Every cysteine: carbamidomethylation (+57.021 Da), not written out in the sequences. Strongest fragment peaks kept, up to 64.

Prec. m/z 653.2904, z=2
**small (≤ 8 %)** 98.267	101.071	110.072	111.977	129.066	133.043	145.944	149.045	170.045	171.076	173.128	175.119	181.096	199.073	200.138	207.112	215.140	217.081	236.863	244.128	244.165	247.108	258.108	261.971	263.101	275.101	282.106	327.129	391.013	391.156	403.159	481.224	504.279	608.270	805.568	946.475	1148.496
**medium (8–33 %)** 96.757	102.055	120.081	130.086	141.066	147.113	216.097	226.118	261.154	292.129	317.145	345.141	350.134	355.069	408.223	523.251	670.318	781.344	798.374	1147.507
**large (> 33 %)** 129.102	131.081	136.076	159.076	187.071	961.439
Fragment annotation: y1+ = 147.113, y2+ = 261.154, y3+ = 408.223, y4+ = 523.251, y5+ = 670.318, y6+ = 798.374, y7+ = 961.439, y7++ = 481.224, y9+ = 1147.507, b2+ = 159.076, b3+ = 216.097, b4+ = 345.141, y1-H2O+ = 129.102, y1-NH3+ = 130.086, y2-NH3+ = 244.128, y6-NH3+ = 781.344, b2-H2O+ = 141.066, b4-H2O+ = 327.129, a2+ = 131.081, a4+ = 317.145, internal AG = 129.066, internal GE = 187.071, internal AGE = 258.108, internal FD = 263.101, internal YQ = 292.129, internal GEY = 350.134, Imm-Q = 101.071, Imm-E = 102.055, Imm-F = 120.081, Imm-Y = 136.076
Proposed peptides:
* SAGEYQFDFNK	near certain
Modifications: none; Molecular formula: C59H80N14O20; Calculated monoisotopic mass: 1304.5673 Da; Error: -0.8 ppm; Matched intensity: 83%; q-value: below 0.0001; Source protein: Dolichyl-diphosphooligosaccharide--protein glycosyltransferase subunit 2 (TRIADDRAFT_64329, B3SAA0); Neutral mass: 1304.566 Da

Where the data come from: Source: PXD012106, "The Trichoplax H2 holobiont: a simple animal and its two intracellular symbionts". The sample was taken from Trichoplax sp. H2. Sample conditions: material: whole animals. The enzyme used for digestion was trypsin. The fragmentation method was HCD, and the measurements were made on Q Exactive.